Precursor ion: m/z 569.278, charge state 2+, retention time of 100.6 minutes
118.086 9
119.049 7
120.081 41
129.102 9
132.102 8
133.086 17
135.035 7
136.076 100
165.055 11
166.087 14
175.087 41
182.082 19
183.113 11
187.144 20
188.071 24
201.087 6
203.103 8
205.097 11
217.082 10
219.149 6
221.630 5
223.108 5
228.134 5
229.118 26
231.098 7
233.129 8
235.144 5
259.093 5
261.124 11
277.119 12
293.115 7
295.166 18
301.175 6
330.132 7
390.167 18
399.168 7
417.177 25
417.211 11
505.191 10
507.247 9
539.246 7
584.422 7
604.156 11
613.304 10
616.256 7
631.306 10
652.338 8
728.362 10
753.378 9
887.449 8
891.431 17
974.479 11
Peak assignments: y4 (507.25); y8 (974.48); b2 +YE (293.12); b3 +P (390.17); b5 +QL (631.31); b6 +P (728.36); b7 +Y (891.43); y2-H2O (229.12); b5-H2O (613.30); imm Y (136.08)
Candidate sequences: {"YEPQLPYVE": "98%"}
PTMs: none; Elemental formula: C54H76N10O17; Theoretical neutral mass: 1136.5390 Da; Explained intensity: 31%; Backbone bonds with an ion: 6 of 8; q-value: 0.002; Protein match: Tight junction protein 1 (TJP1, Q07157); Taxon: Homo sapiens; Observed mass: 1136.541 Da

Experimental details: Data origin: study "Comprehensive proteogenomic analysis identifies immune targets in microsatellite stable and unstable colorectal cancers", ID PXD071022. The sample derives from Homo sapiens. The sample: material: primary tumor tissue (colon); clinical group: colorectal signet ring cell carcinoma; extract: HLA class I peptides (W6/32 immunoprecipitation). The spectra come from peptides that were not subjected to protease digestion. The instrument used was Orbitrap Ascend.